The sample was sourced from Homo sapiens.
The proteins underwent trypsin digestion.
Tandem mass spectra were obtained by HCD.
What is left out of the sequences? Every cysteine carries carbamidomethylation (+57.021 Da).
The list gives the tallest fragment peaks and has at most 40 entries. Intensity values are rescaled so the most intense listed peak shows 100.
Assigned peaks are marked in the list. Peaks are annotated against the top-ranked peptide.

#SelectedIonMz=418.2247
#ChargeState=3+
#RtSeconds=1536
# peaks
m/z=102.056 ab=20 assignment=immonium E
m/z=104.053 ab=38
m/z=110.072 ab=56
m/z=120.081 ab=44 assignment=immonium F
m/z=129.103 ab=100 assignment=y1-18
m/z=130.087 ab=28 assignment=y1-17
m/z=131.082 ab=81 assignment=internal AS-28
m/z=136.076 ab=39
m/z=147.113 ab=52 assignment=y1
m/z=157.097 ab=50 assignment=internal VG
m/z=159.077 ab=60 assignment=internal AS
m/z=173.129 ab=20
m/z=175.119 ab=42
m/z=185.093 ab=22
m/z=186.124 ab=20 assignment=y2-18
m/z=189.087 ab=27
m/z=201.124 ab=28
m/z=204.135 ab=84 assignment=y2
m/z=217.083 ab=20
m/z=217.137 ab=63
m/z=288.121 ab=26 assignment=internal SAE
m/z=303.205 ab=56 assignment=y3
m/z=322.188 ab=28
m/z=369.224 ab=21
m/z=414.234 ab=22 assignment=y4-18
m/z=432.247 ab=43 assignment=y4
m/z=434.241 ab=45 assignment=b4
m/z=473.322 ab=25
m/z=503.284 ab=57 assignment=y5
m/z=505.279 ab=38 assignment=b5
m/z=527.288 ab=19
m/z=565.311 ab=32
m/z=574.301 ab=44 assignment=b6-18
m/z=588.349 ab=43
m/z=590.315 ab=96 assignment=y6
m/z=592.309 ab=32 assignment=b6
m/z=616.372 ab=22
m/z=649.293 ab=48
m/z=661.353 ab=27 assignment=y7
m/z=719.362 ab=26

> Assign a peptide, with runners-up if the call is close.
KASFASASAEVGK
Confidence: very strong

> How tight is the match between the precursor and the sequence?
Error in ppm: +5.1 (calculated m/z 418.2226).

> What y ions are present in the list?
y1, y2, y3, y4, y5, y6 and y7.

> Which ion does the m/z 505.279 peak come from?
Ion b5 is the peak at m/z 505.279: the first 5 residues (KASFA), charge 1+.

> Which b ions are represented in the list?
b4, b5 and b6.